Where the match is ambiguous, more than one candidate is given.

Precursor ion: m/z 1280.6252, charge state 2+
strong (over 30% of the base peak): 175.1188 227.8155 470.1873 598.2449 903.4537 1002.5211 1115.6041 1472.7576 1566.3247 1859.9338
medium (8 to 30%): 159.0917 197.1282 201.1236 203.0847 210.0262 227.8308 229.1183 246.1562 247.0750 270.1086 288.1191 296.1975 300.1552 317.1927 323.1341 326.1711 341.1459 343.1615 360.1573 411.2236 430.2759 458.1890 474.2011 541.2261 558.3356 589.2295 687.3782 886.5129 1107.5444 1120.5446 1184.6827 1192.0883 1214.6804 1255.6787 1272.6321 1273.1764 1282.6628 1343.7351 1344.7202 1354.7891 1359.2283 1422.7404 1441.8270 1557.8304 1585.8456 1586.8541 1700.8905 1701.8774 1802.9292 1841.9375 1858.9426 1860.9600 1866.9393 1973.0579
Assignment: MDINDLGTDIEEVLVSEEQIAAR
Posterior probability: 99%
Mods: none; Calculated monoisotopic mass: 2559.2374 Da; Matched intensity: 38%; Bonds covered: 17 of 22; Precursor neutral mass: 2559.236 Da; Residues the ladder does not order: M1-D2, G7-D9, S16-E17
What each peak is: y8 = 903.4537 | y10 = 1115.6041 | y1 = 175.1188 | y13 = 1472.7576 | y9 = 1002.5211 | y14 M+1 = 1586.8541 | b5 = 589.2295 | internal DIN = 343.1615 | y17 = 1858.9426 | y3 = 317.1927 | y14 = 1585.8456 | y11 = 1214.6804 | b2 = 247.0750 | y2 = 246.1562 | y6 = 687.3782 | internal DIND = 458.1890 | y4 = 430.2759 | b4 = 474.2011 | b3 = 360.1573 | y5 = 558.3356

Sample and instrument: Recorded for this sample: material: bacterial colonies isolated from retail chicken meat; medium: selective agar, microaerobic, 37 °C; extract: whole-cell lysate, in-gel trypsin digest. Digestion of the proteins employed trypsin. Instrument = Orbitrap Exploris 240.